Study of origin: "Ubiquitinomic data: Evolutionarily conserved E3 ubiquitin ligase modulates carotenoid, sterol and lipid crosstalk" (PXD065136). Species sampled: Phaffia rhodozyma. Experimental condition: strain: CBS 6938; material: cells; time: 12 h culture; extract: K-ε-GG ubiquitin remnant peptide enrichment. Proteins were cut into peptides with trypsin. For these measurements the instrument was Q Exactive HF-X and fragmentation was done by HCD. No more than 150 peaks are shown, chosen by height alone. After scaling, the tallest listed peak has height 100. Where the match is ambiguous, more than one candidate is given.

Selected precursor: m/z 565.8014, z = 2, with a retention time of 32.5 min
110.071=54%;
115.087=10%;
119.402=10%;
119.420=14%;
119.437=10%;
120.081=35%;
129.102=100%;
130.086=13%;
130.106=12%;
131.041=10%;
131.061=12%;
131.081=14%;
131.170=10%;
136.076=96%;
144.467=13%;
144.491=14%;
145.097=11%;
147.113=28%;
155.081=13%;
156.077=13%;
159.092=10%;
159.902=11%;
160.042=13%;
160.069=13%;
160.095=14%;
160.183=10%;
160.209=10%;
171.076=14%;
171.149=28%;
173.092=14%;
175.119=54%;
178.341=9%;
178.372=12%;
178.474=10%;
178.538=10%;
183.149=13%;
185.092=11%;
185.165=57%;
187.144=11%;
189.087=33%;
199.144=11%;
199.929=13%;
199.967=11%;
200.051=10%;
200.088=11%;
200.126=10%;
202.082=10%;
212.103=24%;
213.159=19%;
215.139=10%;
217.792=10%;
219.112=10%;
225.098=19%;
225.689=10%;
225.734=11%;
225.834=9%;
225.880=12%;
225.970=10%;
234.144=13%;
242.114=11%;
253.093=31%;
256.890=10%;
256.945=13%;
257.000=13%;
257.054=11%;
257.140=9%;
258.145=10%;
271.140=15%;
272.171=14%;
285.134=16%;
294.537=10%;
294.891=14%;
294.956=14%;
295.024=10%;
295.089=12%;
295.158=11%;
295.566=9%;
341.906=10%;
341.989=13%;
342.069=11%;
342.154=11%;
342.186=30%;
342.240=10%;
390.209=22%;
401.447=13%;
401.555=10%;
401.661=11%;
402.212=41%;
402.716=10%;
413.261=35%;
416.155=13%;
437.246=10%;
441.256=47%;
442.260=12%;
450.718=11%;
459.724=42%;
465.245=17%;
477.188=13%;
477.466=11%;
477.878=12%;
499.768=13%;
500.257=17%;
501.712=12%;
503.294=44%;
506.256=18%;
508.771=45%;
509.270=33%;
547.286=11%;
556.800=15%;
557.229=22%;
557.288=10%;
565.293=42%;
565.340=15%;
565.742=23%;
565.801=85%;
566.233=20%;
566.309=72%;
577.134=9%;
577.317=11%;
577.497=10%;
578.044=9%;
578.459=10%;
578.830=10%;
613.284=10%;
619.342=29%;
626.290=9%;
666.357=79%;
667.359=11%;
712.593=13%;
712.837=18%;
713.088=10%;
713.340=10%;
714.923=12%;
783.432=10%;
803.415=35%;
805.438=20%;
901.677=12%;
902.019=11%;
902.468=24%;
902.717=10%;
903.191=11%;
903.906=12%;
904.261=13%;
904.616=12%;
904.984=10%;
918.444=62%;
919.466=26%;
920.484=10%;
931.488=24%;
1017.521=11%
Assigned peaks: y1 +R = 175.12; y3 +SQ = 390.21; y4 +L = 503.29; y5 +Y = 666.36; y6 +H = 803.42; y6^2 = 402.21; y7 +D = 918.44; y7^2 = 459.72; b2 +LV = 213.16; b4 +DH = 465.25; y7-H2O^2 = 450.72; y8-H2O^2 = 500.26; a2 = 185.17; p-H2O^2 = 556.80; p-NH3^2 = 557.29; p^2 = 565.80; int(DHY) = 416.16; Imm-H = 110.07; Imm-Y = 136.08; y6^2+i = 402.72; y5+i = 667.36
Best hit: LVDHYLSQR (confidence 0.99)
Modifications: none | Precursor mass error: +0.2 ppm | Matched intensity: 28% | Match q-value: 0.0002 | Protein: 1 domain protein (A0A0F7SSN5) | Taxon: Phaffia rhodozyma